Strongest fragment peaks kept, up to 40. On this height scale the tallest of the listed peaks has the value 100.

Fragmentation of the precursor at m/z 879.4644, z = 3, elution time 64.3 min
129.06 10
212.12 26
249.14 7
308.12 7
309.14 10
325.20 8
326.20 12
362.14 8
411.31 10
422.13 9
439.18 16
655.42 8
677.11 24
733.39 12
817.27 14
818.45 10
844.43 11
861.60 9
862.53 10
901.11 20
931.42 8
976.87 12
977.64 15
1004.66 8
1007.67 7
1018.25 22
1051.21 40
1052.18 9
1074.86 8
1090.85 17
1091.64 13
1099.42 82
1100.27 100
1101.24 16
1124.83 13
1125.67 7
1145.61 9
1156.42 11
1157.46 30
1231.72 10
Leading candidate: NPNLPPETVDSLKNILTSNN(deam)IDVK
P(correct): 0.35
Could also be: NPNLPPETVDSLKNILTSN(deam)NIDVK, 0.30; NPNLPPETVDSLKN(deam)ILTSNNIDVK, 0.10
The doubt is over which residue is modified.
Fragment assignments, assuming the first: {"1004.66": "y9+", "1231.72": "y11+", "1051.21": "y19++", "1099.42": "y20++", "1156.42": "y21++", "212.12": "b2+", "326.20": "b3+", "439.18": "b4+", "817.27": "b15++", "129.06": "y1-H2O+", "1090.85": "y20-H2O++", "308.12": "b3-H2O+", "309.14": "b3-NH3+", "422.13": "b4-NH3+", "411.31": "a4+"}

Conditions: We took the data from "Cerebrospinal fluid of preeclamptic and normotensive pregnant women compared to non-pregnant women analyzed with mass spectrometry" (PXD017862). The sample analysed here came from Homo sapiens. Recorded for this sample: material: cerebrospinal fluid. Protein cleavage by trypsin. MS/MS on Orbitrap Fusion Lumos, fragmentation by HCD. Fragment m/z values are accurate only to about 0.5.